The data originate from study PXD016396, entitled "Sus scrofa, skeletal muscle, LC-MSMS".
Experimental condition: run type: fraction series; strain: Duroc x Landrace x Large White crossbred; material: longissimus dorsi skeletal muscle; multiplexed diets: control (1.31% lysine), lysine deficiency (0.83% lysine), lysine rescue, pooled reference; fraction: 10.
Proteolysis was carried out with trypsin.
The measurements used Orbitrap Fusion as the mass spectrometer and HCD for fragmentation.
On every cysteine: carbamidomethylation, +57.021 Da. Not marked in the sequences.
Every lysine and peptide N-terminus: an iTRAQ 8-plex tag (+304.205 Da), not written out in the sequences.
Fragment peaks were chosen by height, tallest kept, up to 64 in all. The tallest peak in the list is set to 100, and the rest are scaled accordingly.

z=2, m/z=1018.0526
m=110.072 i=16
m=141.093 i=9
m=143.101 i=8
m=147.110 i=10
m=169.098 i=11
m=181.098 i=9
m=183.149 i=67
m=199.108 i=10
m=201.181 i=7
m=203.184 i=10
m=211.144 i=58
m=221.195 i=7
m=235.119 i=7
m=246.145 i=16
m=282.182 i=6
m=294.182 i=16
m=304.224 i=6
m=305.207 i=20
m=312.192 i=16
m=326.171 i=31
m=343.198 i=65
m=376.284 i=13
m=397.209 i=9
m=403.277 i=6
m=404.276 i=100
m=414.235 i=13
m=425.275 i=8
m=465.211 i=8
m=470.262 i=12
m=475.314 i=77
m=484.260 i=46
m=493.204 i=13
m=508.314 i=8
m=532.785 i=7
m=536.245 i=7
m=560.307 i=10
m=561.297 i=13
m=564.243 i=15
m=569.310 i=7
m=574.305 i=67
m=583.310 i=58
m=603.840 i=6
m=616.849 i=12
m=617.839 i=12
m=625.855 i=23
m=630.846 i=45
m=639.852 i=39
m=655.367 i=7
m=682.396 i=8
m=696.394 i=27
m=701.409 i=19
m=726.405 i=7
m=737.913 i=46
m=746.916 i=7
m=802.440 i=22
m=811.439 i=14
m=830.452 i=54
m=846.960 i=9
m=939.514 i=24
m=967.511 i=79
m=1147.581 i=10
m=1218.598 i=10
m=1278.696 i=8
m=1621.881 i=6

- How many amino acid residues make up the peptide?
  Residues: 16.

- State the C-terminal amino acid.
  Asparagine (N).

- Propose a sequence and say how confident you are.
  {"VAPEEHPTLLTEAPLN": "99%"}

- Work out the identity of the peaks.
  [(110.072, "imm H"), (169.098, "internal-AP"), (181.098, "internal-PT-H2O"), (183.149, "internal-PL-CO"), (199.108, "internal-PT"), (211.144, "internal-PL"), (235.119, "internal-HP"), (246.145, "y2"), (282.182, "internal-APL"), (294.182, "internal-PTL-H2O"), (312.192, "internal-PTL"), (326.171, "y3-NH3"), (343.198, "y3"), (376.284, "a1"), (397.209, "y4-NH3"), (404.276, "b1"), (414.235, "y4"), (425.275, "internal-PTLL"), (465.211, "internal-EHPT"), (475.314, "b2"), (493.204, "internal-PEEH"), (574.305, "b8-H2O(2+)"), (583.310, "b8(2+)"), (630.846, "b9-H2O(2+)"), (639.852, "b9(2+)"), (655.367, "internal-PTLLTE"), (696.394, "b10(2+)"), (701.409, "b4"), (737.913, "b11-H2O(2+)"), (746.916, "b11(2+)"), (802.440, "b12-H2O(2+)"), (811.439, "b12(2+)"), (830.452, "b5"), (846.960, "b13(2+)"), (939.514, "a6"), (967.511, "b6"), (1278.696, "b9"), (1621.881, "b12")]

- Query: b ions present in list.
  b1, b2, b4, b5, b6, b8, b9, b10, b11, b12 and b13.